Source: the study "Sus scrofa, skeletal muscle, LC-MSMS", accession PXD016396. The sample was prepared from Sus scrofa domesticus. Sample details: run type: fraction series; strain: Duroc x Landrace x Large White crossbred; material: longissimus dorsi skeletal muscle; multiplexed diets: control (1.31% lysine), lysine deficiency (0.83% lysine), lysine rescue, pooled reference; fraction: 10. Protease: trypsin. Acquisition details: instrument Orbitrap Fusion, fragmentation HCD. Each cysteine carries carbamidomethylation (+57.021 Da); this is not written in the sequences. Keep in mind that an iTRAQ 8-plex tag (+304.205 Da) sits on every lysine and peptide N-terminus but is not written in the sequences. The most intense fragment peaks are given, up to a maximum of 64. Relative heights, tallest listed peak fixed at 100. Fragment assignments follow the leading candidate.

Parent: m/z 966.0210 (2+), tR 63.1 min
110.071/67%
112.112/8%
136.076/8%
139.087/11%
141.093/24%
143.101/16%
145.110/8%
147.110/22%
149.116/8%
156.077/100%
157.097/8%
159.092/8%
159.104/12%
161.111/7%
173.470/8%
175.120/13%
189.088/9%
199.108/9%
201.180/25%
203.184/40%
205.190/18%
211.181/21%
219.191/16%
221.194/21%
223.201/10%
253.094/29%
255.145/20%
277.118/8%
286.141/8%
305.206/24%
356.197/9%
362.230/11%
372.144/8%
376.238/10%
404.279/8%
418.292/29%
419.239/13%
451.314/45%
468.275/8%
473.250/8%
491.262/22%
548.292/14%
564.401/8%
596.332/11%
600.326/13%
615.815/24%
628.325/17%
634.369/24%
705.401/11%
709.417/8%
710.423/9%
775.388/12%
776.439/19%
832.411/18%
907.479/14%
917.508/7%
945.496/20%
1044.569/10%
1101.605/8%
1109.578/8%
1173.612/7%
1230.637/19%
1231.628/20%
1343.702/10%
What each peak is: 451.314 (y1 +K); 564.401 (y2 +L); 418.292 (b1 +I); 634.369 (b3 +TD); 705.401 (b4 +A); 776.439 (b5 +A); 907.479 (b6 +M)
Call: ITDAAMMAEELK, 90%
PTMs: only the fixed ones
Measured neutral mass: 1930.027 Da